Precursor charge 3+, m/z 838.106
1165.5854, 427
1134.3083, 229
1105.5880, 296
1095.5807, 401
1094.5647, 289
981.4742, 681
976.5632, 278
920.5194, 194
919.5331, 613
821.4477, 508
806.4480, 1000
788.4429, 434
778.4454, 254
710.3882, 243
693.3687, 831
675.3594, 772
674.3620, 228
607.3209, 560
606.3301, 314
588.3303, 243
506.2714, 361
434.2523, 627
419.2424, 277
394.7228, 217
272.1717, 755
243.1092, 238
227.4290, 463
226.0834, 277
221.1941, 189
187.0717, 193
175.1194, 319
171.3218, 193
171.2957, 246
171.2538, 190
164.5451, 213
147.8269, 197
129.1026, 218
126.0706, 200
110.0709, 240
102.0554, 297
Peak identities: 806.45 b5, 693.37 b4, 675.36 b4-H2O, 272.17 y2, 981.47 y8, 434.25 b1, 919.53 b6, 607.32 y5, 821.45 y7, 788.44 b5-H2O, 1165.59 y10, 506.27 y4, 175.12 y1, 606.33 b3, 102.06 imm. E, 1105.59 b8, 1094.56 y9, 976.56 b7, 419.24 y3, 588.33 b3-H2O, 243.11 int. NQ, 187.07 int. GE
Hits:
1. (+304.21)-EATSLLGENQALC(+57.02)TITSFPR	99%
Modifications: an iTRAQ 8-plex tag on the N-terminus and carbamidomethylation on C13
Monoisotopic mass: 2511.2946 Da
Stretches of unproven order: A2-T3, N9-Q10, T14-I15

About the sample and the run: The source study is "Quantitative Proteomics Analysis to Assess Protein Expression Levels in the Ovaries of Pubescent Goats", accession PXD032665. The sample was taken from Capra hircus. The peptides come from proteins digested with trypsin. The data come from Q Exactive HF.